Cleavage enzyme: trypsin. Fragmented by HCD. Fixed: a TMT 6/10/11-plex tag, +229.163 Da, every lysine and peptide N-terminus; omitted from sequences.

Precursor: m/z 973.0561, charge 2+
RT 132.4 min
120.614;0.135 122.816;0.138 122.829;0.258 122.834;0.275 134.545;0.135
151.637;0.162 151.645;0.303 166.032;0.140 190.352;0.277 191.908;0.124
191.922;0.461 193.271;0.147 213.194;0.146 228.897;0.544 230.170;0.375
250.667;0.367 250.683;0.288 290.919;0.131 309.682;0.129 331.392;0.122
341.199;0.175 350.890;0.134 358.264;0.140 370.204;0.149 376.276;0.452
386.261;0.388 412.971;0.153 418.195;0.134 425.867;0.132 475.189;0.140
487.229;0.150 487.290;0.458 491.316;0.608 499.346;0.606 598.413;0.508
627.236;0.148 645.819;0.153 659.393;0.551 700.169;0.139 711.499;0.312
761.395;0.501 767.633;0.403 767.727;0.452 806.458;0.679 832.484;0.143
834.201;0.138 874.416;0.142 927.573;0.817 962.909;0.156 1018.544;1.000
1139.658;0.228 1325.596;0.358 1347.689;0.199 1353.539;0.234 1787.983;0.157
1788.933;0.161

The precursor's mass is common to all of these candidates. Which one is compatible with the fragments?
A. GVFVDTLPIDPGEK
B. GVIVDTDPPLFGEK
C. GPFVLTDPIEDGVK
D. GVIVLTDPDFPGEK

Selected: D, GVIVLTDPDFPGEK.

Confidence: 99%
Marked peaks:
230.17,tag ion
358.26,a2
376.28,y1
386.26,b2
499.35,b3
598.41,b4
659.39,y4
711.50,b5
806.46,y5
927.57,b7
1018.54,y7
1139.66,b9
1347.69,y10